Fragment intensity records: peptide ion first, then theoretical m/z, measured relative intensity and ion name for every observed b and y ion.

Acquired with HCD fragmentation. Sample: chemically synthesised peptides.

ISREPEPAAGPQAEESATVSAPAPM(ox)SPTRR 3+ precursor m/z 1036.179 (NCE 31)
175.119 40 y1
201.123 5 b2
265.164 12 y4^2+
308.680 12 y5^2+
331.220 3 y2
357.224 45 b3
430.724 17 y7^2+
486.267 66 b4
504.759 3 b10^2+
514.769 27 y9^2+
529.320 8 y4
550.287 14 y10^2+
553.285 3 b11^2+
593.803 8 y11^2+
617.315 7 b12^2+
643.338 7 y12^2+
652.833 12 b13^2+
693.862 5 y13^2+
712.362 100 b6
717.355 9 b14^2+
729.380 5 y14^2+
772.896 31 y15^2+
781.876 8 b15^2+
825.392 11 b16^2+
837.417 20 y16^2+
860.441 4 y7
860.910 8 b17^2+
880.452 16 b8
901.939 4 y17^2+
911.434 17 b18^2+
937.457 4 y18^2+
951.489 36 b9
960.969 5 b19^2+
1001.487 8 y19^2+
1004.485 7 b20^2+
1008.511 26 b10
1028.531 15 y9
1040.003 10 b21^2+
1050.013 5 y20^2+
1078.524 14 y21^2+
1105.564 11 b11
1114.042 7 y22^2+
1198.087 55 y24^2+
1233.622 7 b12
1304.659 7 b13
1311.135 39 y26^2+
1375.656 9 y27^2+
1433.702 15 b14
1466.709 15 b29^2+
1562.745 17 b15

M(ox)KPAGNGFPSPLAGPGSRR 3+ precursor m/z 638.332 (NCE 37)
175.119 22 y1
276.138 7 b2
455.764 5 y9^2+
501.249 3 b5
547.807 14 y11^2+
621.341 4 y12^2+
629.348 5 y6
649.852 7 y13^2+
706.873 5 y14^2+
735.384 21 y15^2+
770.903 13 y16^2+
819.429 100 y17^2+
1094.607 6 y11

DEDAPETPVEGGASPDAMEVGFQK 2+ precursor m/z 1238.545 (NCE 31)
147.113 6 y1
245.077 18 b2
275.171 15 y2
360.104 63 b3
422.240 12 y3
431.141 28 b4
479.261 79 y4
528.194 5 b5
578.330 39 y5
707.372 31 y6
758.284 26 b7
838.413 26 y7
859.906 37 y17^2+
909.450 35 y8
910.430 15 y18^2+
954.405 5 b9
1023.478 30 y20^2+
1024.477 5 y9
1121.530 90 y10
1208.562 55 y11
1279.599 12 y12
1336.620 18 y13
1393.642 76 y14
1522.684 39 y15
1718.805 100 y17
1819.853 11 y18

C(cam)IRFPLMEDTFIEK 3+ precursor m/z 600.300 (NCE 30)
147.113 17 y1
274.122 2 b2
276.155 15 y2
289.149 19 b4^2+
337.676 55 b5^2+
389.239 12 y3
394.218 21 b6^2+
430.223 7 b3
459.738 3 b7^2+
506.736 3 y8^2+
536.308 10 y4
577.292 84 b4
637.356 19 y5
752.383 40 y6
763.390 10 y12^2+
787.428 100 b6
881.425 67 y7
918.469 17 b7
1012.466 48 y8
1125.550 4 y9

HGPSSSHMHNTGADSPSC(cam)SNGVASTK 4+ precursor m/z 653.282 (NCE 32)
147.113 10 y1
195.088 26 b2
248.160 14 y2
335.193 19 y3
345.651 4 b7^2+
406.230 31 y4
410.840 4 b12^3+
462.216 6 y9^2+
466.204 4 b5
472.862 17 b14^3+
479.701 6 b9^2+
501.872 22 b15^3+
505.298 6 y5
534.223 6 b16^3+
536.723 18 b10^2+
553.237 5 b6
554.259 37 y11^2+
562.320 34 y6
563.234 5 b17^3+
587.246 8 b11^2+
597.264 3 y18^3+
597.775 4 y12^2+
615.757 17 b12^2+
651.276 28 b13^2+
655.288 3 y13^2+
676.362 25 y7
690.295 7 b7
702.610 7 b21^3+
708.789 63 b14^2+
752.305 100 b15^2+
763.394 52 y8
821.336 14 b8
844.348 15 b17^2+
923.425 34 y9
958.395 5 b9
1010.457 28 y10
1053.411 4 b21^2+
1072.438 4 b10
1107.510 11 y11

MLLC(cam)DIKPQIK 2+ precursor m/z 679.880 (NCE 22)
147.113 14 y1
245.132 42 b2
260.197 7 y2
358.216 17 b3
388.255 1 y3
485.308 58 y4
501.276 30 y8^2+
518.247 8 b4
550.286 3 b9^2+
557.818 100 y9^2+
606.828 3 b10^2+
613.403 20 y5
614.360 25 y10^2+
633.273 22 b5
726.487 19 y6
746.358 23 b6
841.514 19 y7
874.453 11 b7
971.505 1 b8
1001.545 35 y8
1099.564 5 b9
1114.629 22 y9
1212.648 10 b10
1227.713 2 y10

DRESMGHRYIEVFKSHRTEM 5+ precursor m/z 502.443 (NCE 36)
150.058 46 y1
201.093 2 b3^2+
244.609 5 b4^2+
254.118 1 y6^3+
272.135 23 b2
279.101 1 y2
323.815 13 b8^3+
337.158 14 y5^2+
345.840 1 y8^3+
378.170 11 b9^3+
380.674 16 y6^2+
401.178 31 b3
415.865 7 b10^3+
444.721 18 y7^2+
458.879 23 b11^3+
485.220 33 b8^2+
488.210 100 b4
491.902 3 b12^3+
518.256 33 y8^2+
536.250 19 y4
565.959 7 y13^3+
566.751 18 b9^2+
567.790 17 y9^2+
611.646 17 y14^3+
612.633 4 b15^3+
619.250 4 b5
623.293 16 b10^2+
630.653 53 y15^3+
632.311 16 y10^2+
658.320 2 b16^3+
673.309 22 y5
674.333 15 y16^3+
676.272 10 b6
687.815 39 b11^2+
737.349 12 b12^2+
760.341 45 y6
810.883 4 b13^2+
888.436 14 y7
1035.504 6 y8

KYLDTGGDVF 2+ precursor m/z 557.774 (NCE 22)
166.086 92 y1
265.155 8 y2
292.166 2 b2
339.676 1 b6^2+
368.187 1 b7^2+
380.182 1 y3
405.250 7 b3
425.701 11 b8^2+
437.203 1 y4
475.235 7 b9^2+
494.225 1 y5
520.277 5 b4
595.272 2 y6
621.324 3 b5
678.346 2 b6
710.299 2 y7
735.367 2 b7
823.383 1 y8
850.394 67 b8
949.463 100 b9

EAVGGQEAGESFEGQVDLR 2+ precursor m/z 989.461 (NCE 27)
175.119 14 y1
201.087 21 b2
288.203 46 y2
300.155 7 b3
357.177 4 b4
403.230 33 y3
414.198 4 b5
502.298 22 y4
542.257 17 b6
618.796 1 y11^2+
630.357 7 y5
671.299 16 b7
687.378 50 y6
718.836 1 y13^2+
742.337 16 b8
782.866 5 y14^2+
799.358 4 b9
811.376 5 y15^2+
816.421 31 y7
839.887 18 y16^2+
889.421 31 y17^2+
924.940 2 y18^2+
928.401 11 b10
963.489 28 y8
1015.433 4 b11
1050.521 68 y9
1162.501 4 b12
1179.564 20 y10
1236.585 100 y11
1291.544 5 b13
1307.623 64 y12
1348.565 1 b14
1436.665 38 y13
1476.624 3 b15
1564.724 6 y14
1575.692 2 b16
1621.745 8 y15
1678.767 18 y16
1690.719 2 b17
1777.835 1 y17
1803.803 1 b18

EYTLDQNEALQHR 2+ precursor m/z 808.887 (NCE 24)
175.119 30 y1
293.113 16 b2
312.178 42 y2
394.161 30 b3
440.236 59 y3
498.254 17 y8^2+
553.320 24 y4
555.768 28 y9^2+
612.310 39 y10^2+
622.272 16 b5
624.358 22 y5
662.834 81 y11^2+
744.365 28 y12^2+
753.400 21 y6
867.443 47 y7
993.416 13 b8
995.502 68 y8
1110.529 100 y9
1223.613 37 y10
1324.660 18 y11

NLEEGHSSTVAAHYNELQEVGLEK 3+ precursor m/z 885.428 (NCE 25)
147.113 29 y1
228.134 99 b2
276.155 22 y2
357.177 33 b3
389.239 8 y3
446.261 43 y4
486.219 16 b4
543.241 7 b5
545.329 11 y5
563.262 7 b11^2+
579.804 96 y10^2+
598.781 6 b12^2+
667.310 57 b13^2+
674.372 12 y6
680.300 23 b6
729.865 45 y12^2+
748.842 38 b14^2+
765.383 13 y13^2+
800.902 12 y14^2+
802.430 15 y7
805.863 10 b15^2+
870.385 25 b16^2+
915.515 19 y8
926.927 15 b17^2+
944.476 15 y17^2+
987.992 28 y18^2+
990.956 15 b18^2+
1044.557 15 y9
1056.521 51 y19^2+
1085.032 45 y20^2+
1125.517 20 b11
1133.522 11 b21^2+
1149.553 39 y21^2+
1158.600 100 y10
1196.554 33 b12
1214.075 56 y22^2+
1321.663 35 y11
1458.722 11 y12

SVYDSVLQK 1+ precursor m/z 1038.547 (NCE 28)
147.113 6 y1
187.108 12 b2
275.171 29 y2
350.171 9 b3
388.255 100 y3
465.198 28 b4
487.324 22 y4
552.230 40 b5
574.356 55 y5
651.298 42 b6
689.383 20 y6
764.383 28 b7
852.446 34 y7
892.441 9 b8
951.515 2 y8

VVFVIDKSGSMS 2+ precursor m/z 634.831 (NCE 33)
106.050 7 y1
199.144 100 b2
237.090 7 y2
324.122 1 y3
346.213 65 b3
412.695 1 y8^2+
445.281 12 b4
468.176 3 y5
535.763 1 y10^2+
558.365 2 b5
596.271 21 y6
673.392 2 b6
711.298 43 y7
824.382 74 y8
888.519 1 b8
923.450 25 y9
945.540 1 b9
1032.572 3 b10
1070.519 30 y10
1169.587 1 y11